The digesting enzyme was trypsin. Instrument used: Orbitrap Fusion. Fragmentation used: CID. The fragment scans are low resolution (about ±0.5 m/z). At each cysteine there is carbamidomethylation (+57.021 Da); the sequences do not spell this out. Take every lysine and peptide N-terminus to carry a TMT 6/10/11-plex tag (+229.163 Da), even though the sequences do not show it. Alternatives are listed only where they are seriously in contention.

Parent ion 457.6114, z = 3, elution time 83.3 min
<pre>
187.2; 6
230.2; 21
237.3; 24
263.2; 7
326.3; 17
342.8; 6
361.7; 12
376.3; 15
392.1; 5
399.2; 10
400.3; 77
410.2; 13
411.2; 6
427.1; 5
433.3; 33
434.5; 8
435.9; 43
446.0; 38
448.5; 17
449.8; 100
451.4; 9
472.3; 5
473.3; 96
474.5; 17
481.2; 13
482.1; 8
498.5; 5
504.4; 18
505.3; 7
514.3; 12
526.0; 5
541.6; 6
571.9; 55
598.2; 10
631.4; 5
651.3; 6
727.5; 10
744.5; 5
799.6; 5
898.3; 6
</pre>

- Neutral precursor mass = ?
  1369.812 Da, found by subtracting 1.00728 from the m/z and multiplying the difference by 3.

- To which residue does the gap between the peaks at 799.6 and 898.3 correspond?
  The gap amounts to 98.7; the matching residue is valine (V) at residue mass 99.1.

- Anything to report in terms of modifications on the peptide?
  No, nothing to report.

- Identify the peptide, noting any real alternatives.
  1. FHLGDVPK (secure)

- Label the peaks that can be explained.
  237.3 (y2^2) | 342.8 (b4^2) | 376.3 (y1) | 400.3 (b5^2) | 449.8 (b6^2) | 473.3 (y2) | 474.5 (y2+i) | 514.3 (b2) | 727.5 (y5-NH3) | 744.5 (y5) | 799.6 (b5) | 898.3 (b6)

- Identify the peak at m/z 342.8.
  Peak at m/z 342.8, assigned b4^2: the first 4 residues (FHLG), charge 2+.

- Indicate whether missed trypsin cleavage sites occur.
  No, none.

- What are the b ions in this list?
  b2, b4, b5 and b6.